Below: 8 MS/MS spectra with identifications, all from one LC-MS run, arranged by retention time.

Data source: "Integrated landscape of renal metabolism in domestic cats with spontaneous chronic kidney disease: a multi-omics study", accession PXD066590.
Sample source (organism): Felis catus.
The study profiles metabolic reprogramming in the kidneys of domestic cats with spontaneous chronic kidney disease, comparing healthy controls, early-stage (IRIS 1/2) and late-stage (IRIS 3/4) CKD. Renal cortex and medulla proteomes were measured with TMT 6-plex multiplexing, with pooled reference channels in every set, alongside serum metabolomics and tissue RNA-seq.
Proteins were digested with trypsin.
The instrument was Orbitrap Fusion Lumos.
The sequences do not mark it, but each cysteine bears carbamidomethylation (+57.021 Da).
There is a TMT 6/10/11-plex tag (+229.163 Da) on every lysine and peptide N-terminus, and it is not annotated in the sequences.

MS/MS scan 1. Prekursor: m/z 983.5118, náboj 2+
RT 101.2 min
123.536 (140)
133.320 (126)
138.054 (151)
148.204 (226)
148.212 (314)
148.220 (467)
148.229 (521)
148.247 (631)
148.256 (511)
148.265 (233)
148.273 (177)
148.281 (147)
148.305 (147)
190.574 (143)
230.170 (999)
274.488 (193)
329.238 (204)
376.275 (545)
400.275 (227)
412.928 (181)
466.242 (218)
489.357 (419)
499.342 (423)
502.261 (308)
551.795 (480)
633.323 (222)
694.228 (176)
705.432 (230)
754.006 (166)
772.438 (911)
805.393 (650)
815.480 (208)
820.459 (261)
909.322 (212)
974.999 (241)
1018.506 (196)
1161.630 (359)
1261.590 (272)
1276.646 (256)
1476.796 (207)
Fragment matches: {"376.275": "y1+ +K", "489.357": "y2+ +L", "705.432": "y4+ +SE", "820.459": "y5+ +D", "1161.630": "y8+ +VNQ", "1276.646": "y9+ +D", "805.393": "b5+", "1018.506": "b7+ +VN", "1261.590": "b9+ +QD", "974.999": "precursor-NH3++", "230.170": "cleaved tag"}
Leading candidate: MESLDVNQDSELK (confidence 99%)

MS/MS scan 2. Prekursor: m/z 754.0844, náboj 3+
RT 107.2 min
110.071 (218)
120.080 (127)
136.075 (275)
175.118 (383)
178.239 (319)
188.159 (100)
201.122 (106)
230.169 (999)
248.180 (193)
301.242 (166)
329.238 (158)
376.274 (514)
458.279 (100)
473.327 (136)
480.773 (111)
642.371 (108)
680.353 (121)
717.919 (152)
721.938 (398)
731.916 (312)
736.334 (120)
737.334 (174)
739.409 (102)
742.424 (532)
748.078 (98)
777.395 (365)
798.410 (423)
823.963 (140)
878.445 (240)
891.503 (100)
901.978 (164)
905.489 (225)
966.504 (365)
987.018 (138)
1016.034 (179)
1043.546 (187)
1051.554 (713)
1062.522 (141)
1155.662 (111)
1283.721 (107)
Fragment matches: {"175.118": "y1+ +R", "798.410": "y6+", "1155.662": "y7+ +K", "1283.721": "y8+ +Q", "642.371": "y8++", "742.424": "y10++ +TV", "901.978": "y13++ +GFD", "966.504": "y14++ +E", "329.238": "b1+ +V", "458.279": "b2+ +E", "777.395": "b5+ +GFD", "878.445": "b6+ +T", "731.916": "b9++ +VQK", "823.963": "b11++ +PS", "905.489": "b12++ +Y", "987.018": "b13++ +Y", "301.242": "a1+", "748.078": "precursor-H2O+++", "201.122": "TV internal", "120.080": "F immonium", "136.075": "Y immonium", "230.169": "cleaved tag"}
Leading candidate: VEGFDTVQKPSYYIR (confidence 99%)

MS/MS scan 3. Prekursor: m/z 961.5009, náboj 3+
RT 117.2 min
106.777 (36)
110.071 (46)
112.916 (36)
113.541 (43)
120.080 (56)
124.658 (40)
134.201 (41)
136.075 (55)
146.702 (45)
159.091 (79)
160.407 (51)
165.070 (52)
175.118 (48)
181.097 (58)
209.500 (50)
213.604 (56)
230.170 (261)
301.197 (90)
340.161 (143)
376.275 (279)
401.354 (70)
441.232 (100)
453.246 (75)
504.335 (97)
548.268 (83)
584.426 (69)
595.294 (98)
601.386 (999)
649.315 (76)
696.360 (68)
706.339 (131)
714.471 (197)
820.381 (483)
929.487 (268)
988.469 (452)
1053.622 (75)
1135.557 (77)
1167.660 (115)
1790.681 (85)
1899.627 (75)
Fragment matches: {"376.275": "y1+ +K", "504.335": "y2+ +Q", "601.386": "y3+ +P", "301.197": "y3++", "714.471": "y4+ +L", "1053.622": "y8+", "1167.660": "y10+ +GG", "548.268": "b3+ +CSA", "649.315": "b4+ +T", "706.339": "b5+ +G", "820.381": "b6+ +N", "988.469": "b8+ +PA", "340.161": "GNPA internal", "441.232": "PTLE internal", "453.246": "PGGQL internal", "159.091": "W immonium", "230.170": "cleaved tag"}
Leading candidate: CSATGNPAPTLEWTGGPGGQLPQK (confidence 90%)

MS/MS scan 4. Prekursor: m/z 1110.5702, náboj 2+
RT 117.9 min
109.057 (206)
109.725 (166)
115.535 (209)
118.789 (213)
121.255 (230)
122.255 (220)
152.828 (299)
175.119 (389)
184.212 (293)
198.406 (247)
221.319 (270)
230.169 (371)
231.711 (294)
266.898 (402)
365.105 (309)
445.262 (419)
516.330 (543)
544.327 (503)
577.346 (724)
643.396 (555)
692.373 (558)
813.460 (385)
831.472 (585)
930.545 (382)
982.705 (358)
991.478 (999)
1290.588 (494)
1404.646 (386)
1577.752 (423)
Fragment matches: {"175.119": "y1+ +R", "577.346": "y5+", "692.373": "y6+ +D", "991.478": "y9+ +SPD", "1290.588": "y12+ +PSD", "1577.752": "y15+ +TSV", "445.262": "b3+ +GTG", "544.327": "b4+ +V", "643.396": "b5+ +V", "831.472": "b7+ +TS", "930.545": "b8+ +V", "813.460": "b7-H2O+", "516.330": "a4+", "230.169": "cleaved tag"}
Leading candidate: GTGVVTSVPSDSPDDFAALR (confidence 90%)

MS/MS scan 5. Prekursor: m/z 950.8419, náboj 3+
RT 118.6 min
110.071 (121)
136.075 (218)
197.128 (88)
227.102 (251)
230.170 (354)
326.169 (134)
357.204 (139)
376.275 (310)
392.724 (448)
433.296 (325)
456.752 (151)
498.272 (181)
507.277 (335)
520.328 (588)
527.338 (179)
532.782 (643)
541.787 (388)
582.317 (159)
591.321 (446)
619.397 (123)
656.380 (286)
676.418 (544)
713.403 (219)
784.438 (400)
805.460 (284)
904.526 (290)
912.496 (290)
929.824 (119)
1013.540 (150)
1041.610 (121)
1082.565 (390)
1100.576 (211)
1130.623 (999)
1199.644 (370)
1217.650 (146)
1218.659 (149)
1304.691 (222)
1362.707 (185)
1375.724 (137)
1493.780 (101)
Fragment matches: {"376.275": "y1+ +K", "433.296": "y2+ +G", "520.328": "y3+ +S", "619.397": "y4+ +V", "676.418": "y5+ +G", "805.460": "y6+ +E", "904.526": "y7+ +V", "1130.623": "y9+ +PE", "1217.650": "y10+ +S", "1304.691": "y11+ +S", "1375.724": "y12+ +A", "527.338": "b3+ +TPV", "656.380": "b4+ +E", "713.403": "b5+ +G", "784.438": "b6+ +A", "912.496": "b7+ +Q", "1013.540": "b8+ +T", "1100.576": "b9+ +S", "1199.644": "b10+ +V", "1362.707": "b11+ +Y", "1082.565": "b9-H2O+", "197.128": "PV internal", "227.102": "PE internal", "326.169": "PVE internal", "136.075": "Y immonium", "230.170": "cleaved tag", "1218.659": "y10+ 13C"}
Leading candidate: TPVEGAQTSVYLASSPEVEGVSGK (confidence 99%)

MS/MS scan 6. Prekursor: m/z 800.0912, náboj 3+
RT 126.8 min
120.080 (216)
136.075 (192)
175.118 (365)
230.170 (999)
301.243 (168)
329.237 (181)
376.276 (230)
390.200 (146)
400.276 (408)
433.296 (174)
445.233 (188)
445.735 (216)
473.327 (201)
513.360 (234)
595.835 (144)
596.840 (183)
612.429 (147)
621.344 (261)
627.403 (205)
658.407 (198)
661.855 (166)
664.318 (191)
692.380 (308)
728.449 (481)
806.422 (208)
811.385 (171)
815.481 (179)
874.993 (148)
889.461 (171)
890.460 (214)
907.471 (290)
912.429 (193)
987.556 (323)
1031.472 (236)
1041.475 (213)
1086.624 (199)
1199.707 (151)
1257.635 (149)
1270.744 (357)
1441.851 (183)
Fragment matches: {"175.118": "y1+ +R", "1031.472": "y10+", "1257.635": "y12+ +LL", "400.276": "b2+ +AV", "627.403": "b4+ +VQ", "728.449": "b5+ +T", "230.170": "cleaved tag"}
Leading candidate: AVVQTPGCVLLDVDAGPSTNR (confidence 90%)

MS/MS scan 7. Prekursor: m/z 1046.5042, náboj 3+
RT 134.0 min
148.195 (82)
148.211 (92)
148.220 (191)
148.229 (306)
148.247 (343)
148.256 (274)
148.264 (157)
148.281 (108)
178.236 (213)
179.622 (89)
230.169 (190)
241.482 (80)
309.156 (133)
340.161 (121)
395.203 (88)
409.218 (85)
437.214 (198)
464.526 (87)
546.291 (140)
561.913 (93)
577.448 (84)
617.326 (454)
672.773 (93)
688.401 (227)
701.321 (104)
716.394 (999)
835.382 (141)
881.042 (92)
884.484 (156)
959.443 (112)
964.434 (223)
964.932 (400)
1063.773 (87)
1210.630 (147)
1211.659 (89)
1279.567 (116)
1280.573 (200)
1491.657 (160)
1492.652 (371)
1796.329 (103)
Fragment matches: {"701.321": "y5+", "1279.567": "y10+", "1491.657": "y12+ +PD", "964.434": "y17++", "546.291": "b3+ +MGQ", "617.326": "b4+ +A", "716.394": "b5+ +V", "884.484": "b7+ +PA", "1210.630": "b11+", "688.401": "a5+", "309.156": "PPGG internal", "340.161": "PGGQ internal", "437.214": "PPGGQ internal", "230.169": "cleaved tag", "964.932": "y17++ 13C"}
Leading candidate: MGQAVPAPTGAPPGGQPDYSAAWAEYYR (confidence 90%)

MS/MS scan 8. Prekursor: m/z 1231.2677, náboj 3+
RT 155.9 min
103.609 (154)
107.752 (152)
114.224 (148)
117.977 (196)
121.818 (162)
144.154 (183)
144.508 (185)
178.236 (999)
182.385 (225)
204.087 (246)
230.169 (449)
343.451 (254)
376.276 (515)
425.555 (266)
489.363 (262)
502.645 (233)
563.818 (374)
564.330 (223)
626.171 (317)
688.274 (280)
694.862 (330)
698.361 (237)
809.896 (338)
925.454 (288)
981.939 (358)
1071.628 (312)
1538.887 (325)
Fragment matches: {"376.276": "y1+ +K", "489.363": "y2+ +I", "563.818": "b5++", "694.862": "b7++ +FD", "809.896": "b9++ +DD", "981.939": "b12++ +NDD", "230.169": "cleaved tag"}
Leading candidate: YNFKDFDDDNDDFLTMAECQFIIK (confidence 90%)